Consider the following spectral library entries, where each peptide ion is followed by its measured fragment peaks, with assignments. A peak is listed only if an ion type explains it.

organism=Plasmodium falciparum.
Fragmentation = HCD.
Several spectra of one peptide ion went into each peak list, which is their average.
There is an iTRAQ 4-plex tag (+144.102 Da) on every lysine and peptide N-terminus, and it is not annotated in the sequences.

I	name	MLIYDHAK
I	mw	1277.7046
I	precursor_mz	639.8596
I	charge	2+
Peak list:
110.071 <124> immonium H
136.076 <77> immonium Y
145.109 <470> cleaved tag
209.103 <39> internal HA
225.099 <19> internal DH-28
248.155 <96> a1
253.093 <25> internal DH
276.150 <224> b1
291.215 <670> y1
344.242 <14> y2-18
361.241 <40> a2
362.253 <652> y2
389.234 <333> b2
416.157 <39> internal YDH
474.324 <148> a3
481.301 <22> y3-18
487.196 <28> internal YDHA
499.312 <999> y3
502.319 <325> b3
596.328 <28> y4-18
614.338 <293> y4
630.859 <88> prec-18^2+
637.388 <34> a4
665.382 <57> b4
759.391 <80> y5-18
777.403 <444> y5
780.410 <318> b5
872.474 <15> y6-18
889.476 <40> a6
890.487 <217> y6
917.468 <47> b6
985.564 <29> y7-18
988.510 <21> b7
1003.572 <170> y7
Conf.: very strong, 99%

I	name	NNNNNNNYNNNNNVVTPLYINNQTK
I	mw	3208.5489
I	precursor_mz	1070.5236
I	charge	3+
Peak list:
136.076 <492> immonium Y
145.108 <253> cleaved tag
183.149 <387> internal PL-28
186.124 <139> internal NV-28
199.108 <101> internal TP
201.098 <94> internal NN-28
201.123 <173> internal VT
211.145 <461> internal PL
214.119 <142> internal NV
228.135 <140> internal IN
229.094 <693> internal NN
249.160 <125> internal LY-28
259.152 <238> b1
277.155 <86> internal LY
278.113 <96> internal NY
291.216 <794> y1
312.192 <161> internal TPL
328.162 <180> internal NNV
343.136 <247> internal NNN
373.196 <188> b2
374.208 <389> internal PLY
392.264 <544> y2
442.205 <117> internal NNNV
457.180 <165> internal NNNN
475.255 <116> internal TPLY
487.239 <354> b3
503.296 <177> y3-17
520.322 <202> y3
601.282 <436> b4
617.341 <107> y4-17
617.851 <327> y9^2+
634.366 <467> y4
668.375 <132> y10^2+
698.297 <113> b5-17
715.324 <426> b5
716.316 <231> b5 iso1
731.383 <186> y5-17
748.409 <939> y5
829.368 <390> b6
861.494 <623> y6
926.384 <256> b7-17
943.411 <476> b7
944.403 <333> b7 iso1
1024.558 <507> y7
1137.640 <116> y8
1203.491 <139> b9-17
1217.668 <169> y9-17
1234.694 <999> y9
1335.739 <440> y10
1434.810 <227> y11
Conf.: very strong, 99%

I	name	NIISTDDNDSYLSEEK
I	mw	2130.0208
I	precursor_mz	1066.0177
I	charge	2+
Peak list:
136.076 <99> immonium Y
145.108 <251> cleaved tag
231.158 <78> a1
259.152 <798> b1
291.215 <541> y1
344.242 <263> a2
372.237 <999> b2
402.247 <150> y2-18
420.259 <280> y2
457.327 <213> a3
485.322 <492> b3
531.291 <91> y3-18
549.302 <154> y3
554.343 <169> b4-18
572.354 <113> b4
618.325 <44> y4-18
636.335 <511> y4
655.391 <40> b5-18
731.407 <17> y5-18
749.418 <250> y5
788.429 <107> b6
903.457 <84> b7
912.482 <86> y6
999.513 <268> y7
1114.544 <61> y8
1132.523 <46> b9
1219.561 <35> b10
1228.584 <100> y9
1343.612 <64> y10
1458.638 <50> y11
1559.688 <43> y12
1646.717 <72> y13
Conf.: very strong, 99%

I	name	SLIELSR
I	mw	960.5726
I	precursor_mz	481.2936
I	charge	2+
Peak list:
145.109 <677> cleaved tag
158.093 <375> y1-17
173.129 <125> internal LS-28
175.119 <999> y1
183.113 <44> internal LS-18
201.124 <258> internal LS
204.146 <320> a1
215.139 <173> internal IE-28
232.142 <643> b1
243.135 <247> internal IE
245.125 <393> y2-17
262.152 <140> y2
317.232 <135> a2
327.216 <53> b2-18
345.226 <600> b2
357.225 <76> y3-18
358.209 <169> y3-17
375.236 <662> y3
430.316 <216> a3
458.312 <397> b3
472.289 <252> prec-18^2+
486.268 <94> y4-18
487.255 <96> y4-17
504.279 <627> y4
559.362 <71> a4
587.353 <760> b4
600.339 <37> y5-17
617.364 <738> y5
700.438 <131> b5
730.448 <925> y6
787.471 <101> b6
Conf.: very strong, 99%